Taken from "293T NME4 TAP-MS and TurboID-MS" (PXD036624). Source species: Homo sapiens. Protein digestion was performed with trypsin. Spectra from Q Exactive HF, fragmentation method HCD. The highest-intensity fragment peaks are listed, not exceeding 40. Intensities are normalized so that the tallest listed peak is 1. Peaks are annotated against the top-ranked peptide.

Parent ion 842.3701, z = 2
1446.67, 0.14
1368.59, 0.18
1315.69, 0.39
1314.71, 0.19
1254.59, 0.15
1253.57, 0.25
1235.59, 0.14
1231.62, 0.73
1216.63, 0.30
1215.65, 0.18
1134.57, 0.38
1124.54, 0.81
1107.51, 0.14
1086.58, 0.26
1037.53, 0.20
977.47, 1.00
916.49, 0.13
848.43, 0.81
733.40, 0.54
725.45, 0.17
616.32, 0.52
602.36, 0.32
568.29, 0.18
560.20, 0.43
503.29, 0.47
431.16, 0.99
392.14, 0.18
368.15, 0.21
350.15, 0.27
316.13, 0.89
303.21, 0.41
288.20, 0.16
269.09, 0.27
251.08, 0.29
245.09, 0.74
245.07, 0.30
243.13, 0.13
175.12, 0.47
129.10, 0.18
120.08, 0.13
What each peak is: [(175.12, "y1"), (303.21, "y2"), (503.29, "y4"), (602.36, "y5"), (733.40, "y6"), (848.43, "y7"), (977.47, "y8"), (1124.54, "y9"), (1253.57, "y10"), (245.09, "b2"), (316.13, "b3"), (431.16, "b4"), (560.20, "b5"), (1107.51, "y9-NH3"), (392.14, "internal DEF"), (120.08, "imm F")]
Best hit: FN[Ammonia-loss]ADEFEDMVAEKR
Match probability: 0.75
Lower-ranked matches: none of these - 0.25
Measured neutral mass: 1682.726 Da